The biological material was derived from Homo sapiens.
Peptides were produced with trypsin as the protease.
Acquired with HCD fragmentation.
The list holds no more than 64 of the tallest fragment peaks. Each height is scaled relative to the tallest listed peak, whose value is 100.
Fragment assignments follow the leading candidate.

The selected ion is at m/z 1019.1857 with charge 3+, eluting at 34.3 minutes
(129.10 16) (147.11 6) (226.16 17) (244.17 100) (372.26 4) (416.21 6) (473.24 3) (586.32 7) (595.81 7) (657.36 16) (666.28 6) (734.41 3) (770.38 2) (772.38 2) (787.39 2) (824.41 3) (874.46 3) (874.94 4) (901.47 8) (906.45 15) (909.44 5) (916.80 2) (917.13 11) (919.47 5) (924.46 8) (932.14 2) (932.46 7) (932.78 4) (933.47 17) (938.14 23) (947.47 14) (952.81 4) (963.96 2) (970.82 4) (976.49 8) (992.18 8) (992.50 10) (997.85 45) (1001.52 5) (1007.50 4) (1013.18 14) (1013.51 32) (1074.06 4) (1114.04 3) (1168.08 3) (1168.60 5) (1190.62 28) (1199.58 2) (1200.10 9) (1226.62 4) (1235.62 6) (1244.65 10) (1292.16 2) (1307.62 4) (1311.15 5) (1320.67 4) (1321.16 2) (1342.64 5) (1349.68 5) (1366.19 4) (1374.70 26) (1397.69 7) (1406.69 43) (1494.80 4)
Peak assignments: y1 147.11; y2 244.17; y6 657.36; y7 772.38; y8 909.44; y11 1190.62; y11++ 595.81; y16++ 906.45; y17++ 963.96; y24++ 1320.67; y26+++ 952.81; y27+++ 976.49; b4 416.21; b5 473.24; b6 586.32; b8 787.39; b10 1001.52; b12 1244.65; b14 1494.80; b17++ 933.47; b20++ 1074.06; b22++ 1200.10; b23++ 1235.62; b24++ 1292.16; b26++ 1406.69; y1-H2O 129.10; y2-H2O 226.16; y13-NH3 1397.69; b8-NH3 770.38; b17-H2O++ 924.46; p-CH4SO+++ 997.85; p-H2O+++ 1013.18; p-NH3+++ 1013.51
Candidate: KASEGLNSTLKDHIM(ox)SHPALHDALNDPK (confidence 0.99)
Calculated mass: 3054.5193 Da
Error: +5.2 ppm
Source protein: tRNA:m(4)X modification enzyme TRM13 homolog (TRMT13, Q9NUP7)
Residues: 128-155
Taxon: Homo sapiens
Precursor neutral mass: 3054.535 Da
Order not shown by the fragments: S3-E4, N7-S8, T9-L10, H13-I14, M15-H17, P18-L20, N25-D26